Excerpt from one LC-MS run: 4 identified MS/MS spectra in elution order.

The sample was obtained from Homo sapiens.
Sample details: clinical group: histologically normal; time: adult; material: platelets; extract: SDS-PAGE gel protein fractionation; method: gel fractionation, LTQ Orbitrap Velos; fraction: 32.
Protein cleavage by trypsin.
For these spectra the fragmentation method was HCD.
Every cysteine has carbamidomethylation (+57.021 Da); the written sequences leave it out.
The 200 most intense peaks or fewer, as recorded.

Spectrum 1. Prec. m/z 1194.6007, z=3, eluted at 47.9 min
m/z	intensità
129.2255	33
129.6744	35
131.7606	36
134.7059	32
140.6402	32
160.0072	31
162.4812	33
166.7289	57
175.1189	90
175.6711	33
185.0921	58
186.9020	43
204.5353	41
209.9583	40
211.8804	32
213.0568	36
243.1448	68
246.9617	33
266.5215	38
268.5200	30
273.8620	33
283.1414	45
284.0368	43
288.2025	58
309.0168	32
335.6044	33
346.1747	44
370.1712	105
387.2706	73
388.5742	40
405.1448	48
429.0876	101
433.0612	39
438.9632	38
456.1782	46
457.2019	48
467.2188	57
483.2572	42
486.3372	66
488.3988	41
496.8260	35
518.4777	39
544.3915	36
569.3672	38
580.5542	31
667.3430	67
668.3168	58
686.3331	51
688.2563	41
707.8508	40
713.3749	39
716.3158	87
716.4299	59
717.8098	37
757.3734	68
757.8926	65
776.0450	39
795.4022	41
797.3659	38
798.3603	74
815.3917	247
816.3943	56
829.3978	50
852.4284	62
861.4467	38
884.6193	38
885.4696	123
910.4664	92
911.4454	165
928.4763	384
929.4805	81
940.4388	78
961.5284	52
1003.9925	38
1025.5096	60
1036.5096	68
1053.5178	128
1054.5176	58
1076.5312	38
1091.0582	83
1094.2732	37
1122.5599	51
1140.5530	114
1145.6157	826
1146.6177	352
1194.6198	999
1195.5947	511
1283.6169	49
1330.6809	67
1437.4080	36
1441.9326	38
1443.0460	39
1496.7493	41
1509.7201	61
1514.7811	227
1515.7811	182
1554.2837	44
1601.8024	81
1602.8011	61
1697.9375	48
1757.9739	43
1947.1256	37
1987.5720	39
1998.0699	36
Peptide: (+43.01)-AKSQEEVLPSSTTPSPGGALSPSGQPSSSATEVVLR
Certainty: good, 90%
Monoisotopic mass: 3580.7857 Da | Share of listed intensity explained: 45% | Protein match: Bridging integrator 2 (BIN2, Q9UBW5) | Position in protein: 355-390 | Organism: Homo sapiens
Fragment annotation: y1 175.1189 | PS internal 185.0921 | b2 243.1448 | GQP internal 283.1414 | y2 288.2025 | PSGQ internal 370.1712 | y3 387.2706 | PGGALS internal 483.2572 | y4 486.3372 | b6 716.3158 | y6 716.4299 | y15^2 757.8926 | b7-NH3 798.3603 | b7 815.3917 | b7 iso1 816.3943 | b8-H2O 910.4664 | b8-NH3 911.4454 | b8 928.4763 | b8 iso1 929.4805 | y9 961.5284 | y23^2 1091.0582 | y11 1145.6157 | y11 iso1 1146.6177 | b12-NH3 1283.6169 | y13 1330.6809 | y15 1514.7811 | y15 iso1 1515.7811 | y32-NH3^2 1554.2837 | y16 1601.8024 | y16 iso1 1602.8011

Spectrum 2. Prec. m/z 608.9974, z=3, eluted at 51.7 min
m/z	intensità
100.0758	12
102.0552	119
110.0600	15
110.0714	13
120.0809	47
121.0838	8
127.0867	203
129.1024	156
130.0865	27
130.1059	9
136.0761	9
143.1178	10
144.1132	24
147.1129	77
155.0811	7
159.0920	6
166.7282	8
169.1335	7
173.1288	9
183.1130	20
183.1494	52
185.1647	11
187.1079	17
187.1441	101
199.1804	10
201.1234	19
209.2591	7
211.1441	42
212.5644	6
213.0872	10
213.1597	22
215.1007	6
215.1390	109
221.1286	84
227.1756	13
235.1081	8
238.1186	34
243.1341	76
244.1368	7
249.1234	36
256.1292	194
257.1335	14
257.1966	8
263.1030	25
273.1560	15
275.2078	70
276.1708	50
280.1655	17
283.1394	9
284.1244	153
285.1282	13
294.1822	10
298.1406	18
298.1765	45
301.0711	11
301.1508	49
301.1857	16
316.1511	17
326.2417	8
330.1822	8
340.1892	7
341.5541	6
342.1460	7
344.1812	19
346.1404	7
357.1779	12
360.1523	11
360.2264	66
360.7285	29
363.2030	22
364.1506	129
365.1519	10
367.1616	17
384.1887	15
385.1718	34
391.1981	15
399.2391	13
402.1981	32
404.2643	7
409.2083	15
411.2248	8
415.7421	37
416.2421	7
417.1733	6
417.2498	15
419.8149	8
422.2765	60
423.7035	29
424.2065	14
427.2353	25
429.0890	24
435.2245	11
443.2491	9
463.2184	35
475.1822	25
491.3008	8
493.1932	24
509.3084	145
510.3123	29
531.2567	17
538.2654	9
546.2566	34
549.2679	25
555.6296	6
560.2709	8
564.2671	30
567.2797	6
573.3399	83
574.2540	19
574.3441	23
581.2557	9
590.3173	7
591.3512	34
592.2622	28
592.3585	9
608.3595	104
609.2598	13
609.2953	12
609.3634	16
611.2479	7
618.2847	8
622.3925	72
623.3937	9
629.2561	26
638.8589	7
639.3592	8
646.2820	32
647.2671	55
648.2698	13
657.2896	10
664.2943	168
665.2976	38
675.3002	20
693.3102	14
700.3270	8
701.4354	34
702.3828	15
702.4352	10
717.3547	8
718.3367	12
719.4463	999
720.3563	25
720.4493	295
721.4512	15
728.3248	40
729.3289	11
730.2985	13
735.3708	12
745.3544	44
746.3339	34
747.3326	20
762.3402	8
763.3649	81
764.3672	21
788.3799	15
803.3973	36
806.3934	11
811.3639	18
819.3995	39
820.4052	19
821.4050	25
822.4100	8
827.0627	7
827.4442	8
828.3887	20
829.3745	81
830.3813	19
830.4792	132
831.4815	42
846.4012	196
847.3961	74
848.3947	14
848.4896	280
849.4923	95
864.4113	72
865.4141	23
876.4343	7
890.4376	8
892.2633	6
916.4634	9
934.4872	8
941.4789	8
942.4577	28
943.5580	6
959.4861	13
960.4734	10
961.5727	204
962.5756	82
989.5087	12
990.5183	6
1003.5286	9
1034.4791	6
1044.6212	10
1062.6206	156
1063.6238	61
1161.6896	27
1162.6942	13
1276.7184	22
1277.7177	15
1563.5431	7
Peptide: (+43.01)-KETFDVTLEPLSFKK
Certainty: firm, 99%
Monoisotopic mass: 1823.9669 Da | Share of listed intensity explained: 75% | Protein match: Coagulation factor XIII A chain (F13A1, P00488) | Position in protein: 571-585 | Organism: Homo sapiens
Fragment annotation: Imm-E 102.0552 | Imm-F 120.0809 | Imm-F iso1 121.0838 | y1-H2O 129.1024 | y1-NH3 130.0865 | y1-H2O iso1 130.1059 | a1 144.1132 | y1 147.1129 | VT-CO internal 173.1288 | VT-H2O internal 183.1130 | PL-CO internal 183.1494 | DV-CO internal 187.1079 | TL-CO internal 187.1441 | VT internal 201.1234 | PL internal 211.1441 | DV internal 215.1007 | TL internal 215.1390 | TF-CO internal 221.1286 | SF internal 235.1081 | LE internal 243.1341 | LE internal iso1 244.1368 | TF internal 249.1234 | y2-H2O 257.1966 | FD internal 263.1030 | a2 273.1560 | y2 275.2078 | FK internal 276.1708 | PLS-H2O internal 280.1655 | b2-H2O 283.1394 | b2-NH3 284.1244 | b2-NH3 iso1 285.1282 | DVT-H2O internal 298.1406 | PLS internal 298.1765 | b2 301.1508 | DVT internal 316.1511 | LEP internal 340.1892 | TLE internal 344.1812 | TFD-H2O internal 346.1404 | y6^2 360.2264 | y6^2 iso1 360.7285 | SFK internal 363.2030 | TFD internal 364.1506 | TFD internal iso1 365.1519 | b3-H2O 384.1887 | b3-NH3 385.1718 | b3 402.1981 | y3-H2O 404.2643 | y7-H2O^2 415.7421 | y7-H2O^2 iso1 416.2421 | y3 422.2765 | b7-H2O^2 423.7035 | b7-H2O^2 iso1 424.2065 | VTLE internal 443.2491 | TFDV internal 463.2184 | y4-H2O 491.3008 | ETFD internal 493.1932 | y4 509.3084 | y4 iso1 510.3123 | b4-H2O 531.2567 | b4 549.2679 | PLSFK internal 573.3399 | PLSFK internal iso1 574.3441 | y5 622.3925 | y5 iso1 623.3937 | y11^2 638.8589 | y11^2 iso1 639.3592 | b5-H2O 646.2820 | b5-NH3 647.2671 | b5-NH3 iso1 648.2698 | b5 664.2943 | b5 iso1 665.2976 | y6-H2O 701.4354 | y6-H2O iso1 702.4352 | y6 719.4463 | y6 iso1 720.4493 | y6 iso2 721.4512 | a6 735.3708 | b6-H2O 745.3544 | b6-NH3 746.3339 | b6-NH3 iso1 747.3326 | b6 763.3649 | b6 iso1 764.3672 | y14^2 827.4442 | y7-H2O 830.4792 | y7-H2O iso1 831.4815 | b7-H2O 846.4012 | y7 848.4896 | y7 iso1 849.4923 | b7 864.4113 | b7 iso1 865.4141 | y8-H2O 943.5580 | b8-H2O 959.4861 | b8-NH3 960.4734 | y8 961.5727 | y8 iso1 962.5756 | y9 1062.6206 | y9 iso1 1063.6238 | y10 1161.6896 | y10 iso1 1162.6942 | y11 1276.7184 | y11 iso1 1277.7177

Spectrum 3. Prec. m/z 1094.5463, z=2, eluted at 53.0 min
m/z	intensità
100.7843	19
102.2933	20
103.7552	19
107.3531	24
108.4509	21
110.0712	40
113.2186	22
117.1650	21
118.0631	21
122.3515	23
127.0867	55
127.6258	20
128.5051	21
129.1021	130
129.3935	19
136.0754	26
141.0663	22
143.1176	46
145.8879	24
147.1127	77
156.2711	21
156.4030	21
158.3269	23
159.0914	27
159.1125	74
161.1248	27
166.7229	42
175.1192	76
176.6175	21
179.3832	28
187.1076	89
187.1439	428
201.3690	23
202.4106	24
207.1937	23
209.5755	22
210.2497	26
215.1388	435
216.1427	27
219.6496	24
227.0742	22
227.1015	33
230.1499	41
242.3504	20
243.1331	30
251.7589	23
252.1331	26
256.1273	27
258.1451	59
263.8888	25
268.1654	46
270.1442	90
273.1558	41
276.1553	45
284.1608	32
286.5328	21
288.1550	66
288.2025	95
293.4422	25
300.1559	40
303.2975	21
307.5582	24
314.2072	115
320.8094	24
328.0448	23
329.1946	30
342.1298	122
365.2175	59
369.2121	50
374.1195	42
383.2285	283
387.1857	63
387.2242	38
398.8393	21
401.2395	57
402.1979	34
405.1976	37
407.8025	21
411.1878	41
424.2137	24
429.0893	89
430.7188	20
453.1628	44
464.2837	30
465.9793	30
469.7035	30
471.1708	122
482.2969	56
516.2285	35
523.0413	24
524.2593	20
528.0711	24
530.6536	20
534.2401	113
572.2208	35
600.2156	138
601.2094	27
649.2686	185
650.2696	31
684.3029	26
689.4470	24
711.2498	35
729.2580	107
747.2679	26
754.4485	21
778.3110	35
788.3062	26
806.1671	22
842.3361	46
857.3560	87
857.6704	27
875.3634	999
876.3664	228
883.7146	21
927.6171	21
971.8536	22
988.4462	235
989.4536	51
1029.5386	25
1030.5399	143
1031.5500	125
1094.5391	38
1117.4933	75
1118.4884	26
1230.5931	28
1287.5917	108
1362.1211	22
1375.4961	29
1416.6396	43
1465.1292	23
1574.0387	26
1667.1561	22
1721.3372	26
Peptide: TLVSVTK(+43.01)EGLELPEDEEEK
Certainty: firm, 99%
Monoisotopic mass: 2187.0794 Da | Share of listed intensity explained: 65% | Protein match: Heat shock protein HSP 90-alpha (HSP90AA1, P07900) | Position in protein: 540-558 | Organism: Homo sapiens
Fragment annotation: y1-H2O 129.1021 | y1 147.1127 | VS-CO internal 159.1125 | VS internal 187.1076 | a2 187.1439 | b2 215.1388 | b2 iso1 216.1427 | PE internal 227.1015 | LE internal 243.1331 | y2-H2O 258.1451 | SVT-H2O internal 270.1442 | TK(+43.01) internal 273.1558 | y2 276.1553 | SVT internal 288.1550 | EGL internal 300.1559 | b3 314.2072 | PED internal 342.1298 | EDE internal 374.1195 | b4-H2O 383.2285 | y3-H2O 387.1857 | VSVT internal 387.2242 | b4 401.2395 | TK(+43.01)E internal 402.1979 | y3 405.1976 | PEDE internal 471.1708 | b5-H2O 482.2969 | y4-H2O 516.2285 | y4 534.2401 | PEDEE internal 600.2156 | y5 649.2686 | y5 iso1 650.2696 | PEDEEE internal 729.2580 | b7-H2O 754.4485 | y6 778.3110 | y7-H2O 857.3560 | y7 875.3634 | y7 iso1 876.3664 | y8 988.4462 | y8 iso1 989.4536 | prec^2 1094.5391 | y9 1117.4933 | y9 iso1 1118.4884 | y11 1287.5917 | y12 1416.6396

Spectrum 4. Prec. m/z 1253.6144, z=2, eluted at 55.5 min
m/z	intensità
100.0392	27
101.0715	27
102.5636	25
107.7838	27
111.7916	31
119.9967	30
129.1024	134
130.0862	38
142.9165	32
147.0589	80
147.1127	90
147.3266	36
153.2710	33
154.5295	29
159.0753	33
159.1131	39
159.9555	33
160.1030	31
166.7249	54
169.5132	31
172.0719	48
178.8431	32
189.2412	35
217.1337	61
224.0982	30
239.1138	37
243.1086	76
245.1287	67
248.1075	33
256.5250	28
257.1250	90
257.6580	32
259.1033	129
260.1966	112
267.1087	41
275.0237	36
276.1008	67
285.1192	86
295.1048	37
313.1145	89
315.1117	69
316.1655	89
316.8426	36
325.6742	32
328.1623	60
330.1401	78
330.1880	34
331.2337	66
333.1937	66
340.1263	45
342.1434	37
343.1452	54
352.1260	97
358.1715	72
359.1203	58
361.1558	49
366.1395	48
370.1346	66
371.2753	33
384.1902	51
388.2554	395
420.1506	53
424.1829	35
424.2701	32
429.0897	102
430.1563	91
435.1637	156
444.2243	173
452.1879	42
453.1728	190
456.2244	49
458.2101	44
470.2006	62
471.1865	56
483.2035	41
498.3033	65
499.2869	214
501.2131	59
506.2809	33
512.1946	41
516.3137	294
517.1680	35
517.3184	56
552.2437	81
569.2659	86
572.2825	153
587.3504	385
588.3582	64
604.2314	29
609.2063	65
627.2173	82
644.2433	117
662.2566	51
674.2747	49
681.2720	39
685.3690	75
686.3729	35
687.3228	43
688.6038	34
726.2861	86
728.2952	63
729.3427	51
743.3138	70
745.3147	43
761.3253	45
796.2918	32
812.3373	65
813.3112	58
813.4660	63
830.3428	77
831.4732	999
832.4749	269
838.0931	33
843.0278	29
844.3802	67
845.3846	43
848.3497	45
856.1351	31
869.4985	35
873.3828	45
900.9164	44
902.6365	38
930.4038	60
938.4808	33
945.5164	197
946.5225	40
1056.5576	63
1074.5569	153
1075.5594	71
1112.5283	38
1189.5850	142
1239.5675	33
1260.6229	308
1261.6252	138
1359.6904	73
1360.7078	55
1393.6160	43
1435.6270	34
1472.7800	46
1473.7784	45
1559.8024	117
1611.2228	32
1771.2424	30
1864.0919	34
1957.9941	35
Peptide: (+43.01)-VSNGAGTMSVSLVADENPFAQGALK
Certainty: firm, 99%
Monoisotopic mass: 2505.2170 Da | Share of listed intensity explained: 55% | Protein match: Gelsolin (GSN, P06396) | Position in protein: 303-327 | Organism: Homo sapiens
Fragment annotation: Imm-Q 101.0715 | y1-H2O 129.1024 | y1-NH3 130.0862 | y1 147.1127 | GT internal 159.0753 | NG internal 172.0719 | PF-CO internal 217.1337 | NGA internal 243.1086 | PF internal 245.1287 | AQG internal 257.1250 | SNG internal 259.1033 | y2 260.1966 | PFA internal 316.1655 | AQGA internal 328.1623 | SNGA internal 330.1401 | y3 331.2337 | DEN internal 359.1203 | AGTM internal 361.1558 | y4 388.2554 | ADEN internal 430.1563 | PFAQ internal 444.2243 | y5-NH3 499.2869 | y5 516.3137 | y5 iso1 517.3184 | PFAQGA internal 572.2825 | y6 587.3504 | y6 iso1 588.3582 | b8-H2O 743.3138 | b8 761.3253 | b9-H2O 830.3428 | y8 831.4732 | y8 iso1 832.4749 | b9 848.3497 | b10-NH3 930.4038 | y9 945.5164 | y9 iso1 946.5225 | y10 1074.5569 | y10 iso1 1075.5594 | y11 1189.5850 | y12 1260.6229 | y12 iso1 1261.6252 | y13 1359.6904 | y14 1472.7800 | y14 iso1 1473.7784 | y15 1559.8024